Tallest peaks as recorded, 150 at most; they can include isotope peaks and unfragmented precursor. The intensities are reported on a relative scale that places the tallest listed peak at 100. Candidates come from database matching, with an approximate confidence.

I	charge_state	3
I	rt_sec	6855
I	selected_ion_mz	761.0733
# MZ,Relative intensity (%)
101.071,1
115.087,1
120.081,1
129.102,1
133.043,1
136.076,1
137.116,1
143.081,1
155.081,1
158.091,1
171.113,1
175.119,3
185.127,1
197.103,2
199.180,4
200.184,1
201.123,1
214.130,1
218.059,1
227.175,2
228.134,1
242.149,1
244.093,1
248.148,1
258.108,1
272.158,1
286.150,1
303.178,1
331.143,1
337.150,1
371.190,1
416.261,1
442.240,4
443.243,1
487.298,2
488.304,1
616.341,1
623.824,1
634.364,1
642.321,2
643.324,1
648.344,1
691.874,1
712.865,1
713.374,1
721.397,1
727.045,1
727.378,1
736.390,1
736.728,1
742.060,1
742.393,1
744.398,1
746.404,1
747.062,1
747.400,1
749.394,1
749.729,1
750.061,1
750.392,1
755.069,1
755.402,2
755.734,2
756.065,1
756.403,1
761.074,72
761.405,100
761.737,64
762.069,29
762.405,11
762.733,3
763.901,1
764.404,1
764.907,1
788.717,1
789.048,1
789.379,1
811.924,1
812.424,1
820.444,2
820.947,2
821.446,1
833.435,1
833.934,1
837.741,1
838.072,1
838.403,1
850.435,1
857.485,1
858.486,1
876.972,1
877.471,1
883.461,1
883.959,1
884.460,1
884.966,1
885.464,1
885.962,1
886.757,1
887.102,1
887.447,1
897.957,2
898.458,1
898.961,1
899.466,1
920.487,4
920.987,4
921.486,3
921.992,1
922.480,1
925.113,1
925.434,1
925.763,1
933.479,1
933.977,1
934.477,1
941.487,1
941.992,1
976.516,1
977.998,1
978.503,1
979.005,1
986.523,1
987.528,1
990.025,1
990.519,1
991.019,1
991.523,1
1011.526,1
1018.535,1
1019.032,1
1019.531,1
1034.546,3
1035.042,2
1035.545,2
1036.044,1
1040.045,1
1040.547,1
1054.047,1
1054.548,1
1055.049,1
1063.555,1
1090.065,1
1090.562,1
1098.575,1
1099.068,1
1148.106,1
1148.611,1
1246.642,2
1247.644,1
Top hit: GRLDAELGAQQRELQEALGAR (very strong, 99%)
Modifications: none | Formula: C94H161N33O33 | Backbone bonds with an ion: 18 of 20 | Protein's organism: Homo sapiens | Measured neutral mass: 2280.198 Da | Order not shown by the fragments: A5-E6, Q11-R12
Labelled peaks: 101.071 = imm Q; 158.091 = y1-17; 171.113 = internal LG; 175.119 = y1; 185.127 = internal AL; 197.103 = b2-17; 214.130 = b2; 242.149 = internal LQ; 258.108 = internal QE; 286.150 = y3-17; 303.178 = y3; 371.190 = internal ELQ; 416.261 = y4; 442.240 = b4; 443.243 = b4 iso1; 487.298 = y5; 488.304 = y5 iso1; 616.341 = y6; 642.321 = b6; 643.324 = b6 iso1; 648.344 = b12^2; 712.865 = b13^2; 727.378 = y7-17; 742.060 = y20^3; 742.393 = y20^3 iso1; 744.398 = y7; 755.069 = precursor-18^3; 755.402 = b7; 756.403 = b7 iso1; 761.074 = precursor^3; 761.405 = precursor^3 iso1; 761.737 = precursor^3 iso2; 762.069 = precursor^3 iso3; 763.901 = y14^2; 764.404 = y14^2 iso1; 764.907 = y14^2 iso2; 812.424 = b8; 820.444 = y15^2; 820.947 = y15^2 iso1; 821.446 = y15^2 iso2; 833.435 = b15^2; 833.934 = b15^2 iso1; 857.485 = y8; 858.486 = y8 iso1; 883.461 = b9; 884.460 = b9 iso1; 885.464 = b9 iso2; 897.957 = b16^2; 898.458 = b16^2 iso1; 898.961 = b16^2 iso2; 899.466 = b16^2 iso3; 920.487 = y17^2; 920.987 = y17^2 iso1; 921.486 = y17^2 iso2; 921.992 = y17^2 iso3; 933.479 = b17^2; 933.977 = b17^2 iso1; 934.477 = b17^2 iso2; 977.998 = y18^2; 978.503 = y18^2 iso1; 979.005 = y18^2 iso2; 986.523 = y9; 987.528 = y9 iso1; 990.025 = b18^2; 990.519 = b18^2 iso1; 991.019 = b18^2 iso2; 991.523 = b18^2 iso3; 1011.526 = b10; 1018.535 = b19^2; 1019.032 = b19^2 iso1; 1019.531 = b19^2 iso2; 1034.546 = y19^2; 1035.042 = y19^2 iso1; 1035.545 = y19^2 iso2; 1036.044 = y19^2 iso3; 1054.047 = b20^2; 1054.548 = b20^2 iso1; 1055.049 = b20^2 iso2

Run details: Material from Homo sapiens was analysed. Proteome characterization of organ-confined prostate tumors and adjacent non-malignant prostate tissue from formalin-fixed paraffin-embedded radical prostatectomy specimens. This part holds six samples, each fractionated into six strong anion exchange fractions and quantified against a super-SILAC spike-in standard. Recorded for this sample: material: prostate tissue, FFPE radical prostatectomy; extract: whole cell protein extract, FASP digest; method: super-SILAC spike-in, SAX fractionation, Q Exactive. Digestion of the proteins employed trypsin. The data were collected using HCD fragmentation.